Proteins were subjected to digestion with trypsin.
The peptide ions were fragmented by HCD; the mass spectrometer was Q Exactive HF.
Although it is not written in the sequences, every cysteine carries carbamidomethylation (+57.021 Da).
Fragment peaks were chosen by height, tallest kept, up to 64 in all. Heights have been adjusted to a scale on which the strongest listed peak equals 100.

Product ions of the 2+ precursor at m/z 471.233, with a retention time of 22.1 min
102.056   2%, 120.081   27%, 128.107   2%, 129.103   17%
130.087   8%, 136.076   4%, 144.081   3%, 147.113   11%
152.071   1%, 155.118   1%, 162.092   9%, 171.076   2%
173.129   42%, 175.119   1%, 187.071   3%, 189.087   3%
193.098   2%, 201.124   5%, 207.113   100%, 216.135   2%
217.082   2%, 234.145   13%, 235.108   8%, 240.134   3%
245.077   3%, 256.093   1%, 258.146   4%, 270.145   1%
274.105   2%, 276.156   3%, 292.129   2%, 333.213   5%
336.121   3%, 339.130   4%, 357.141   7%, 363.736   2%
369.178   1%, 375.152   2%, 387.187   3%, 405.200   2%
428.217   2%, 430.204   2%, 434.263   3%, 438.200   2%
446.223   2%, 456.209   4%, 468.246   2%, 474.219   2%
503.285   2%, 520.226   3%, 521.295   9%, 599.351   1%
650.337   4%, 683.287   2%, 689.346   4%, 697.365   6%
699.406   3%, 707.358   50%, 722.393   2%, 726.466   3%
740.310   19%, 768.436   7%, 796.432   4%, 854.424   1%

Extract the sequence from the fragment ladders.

Taking the precursor at m/z 471.233 with its charge of 2+, we get a neutral mass of 940.451 Da.

From the C-terminus, the y series, with water plus one proton (19.018) as its origin:
y1 147.113: +128.095 = K
y2 234.145: +87.032 = S
y3 333.213: +99.068 = V
y4 434.263: +101.050 = T
y5 521.295: +87.032 = S
y6 650.337: +129.042 = E
y7 707.358: +57.021 = G
y8 854.424: +147.066 = F
End of the y ladder to MH+: 87.03 = S

Stepping through the b ions from the N-terminus, beginning from a proton (1.007):
b2 235.108: +234.101 = a gap consistent with A + Y, or F + S, or H + P
b3 292.129: +57.021 = G

We match the spectrum to SFGESTVSK, calculated mass 940.450 Da.

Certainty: 99%
Fragment matches:
| m/z | ion |
|---|---|
| 102.056 | imm E |
| 120.081 | imm F |
| 129.103 | y1-H2O |
| 130.087 | y1-NH3 |
| 147.113 | y1 |
| 171.076 | int. ST-H2O |
| 187.071 | int. GE |
| 189.087 | int. ST |
| 207.113 | a2 |
| 216.135 | y2-H2O |
| 217.082 | int. ES |
| 234.145 | y2 |
| 235.108 | b2 |
| 256.093 | int. GES-H2O |
| 274.105 | int. GES |
| 292.129 | b3 |
| 333.213 | y3 |
| 375.152 | int. GEST |
| 434.263 | y4 |
| 503.285 | y5-H2O |
| 521.295 | y5 |
| 650.337 | y6 |
| 689.346 | y7-H2O |
| 707.358 | y7 |
| 854.424 | y8 |
Likely also present: SLGYDEEK/2 at m/z 470.72, with b2 201.124, b3 258.146, y2 276.156, y3 405.200, y4 520.226, y5 683.287, y6 740.310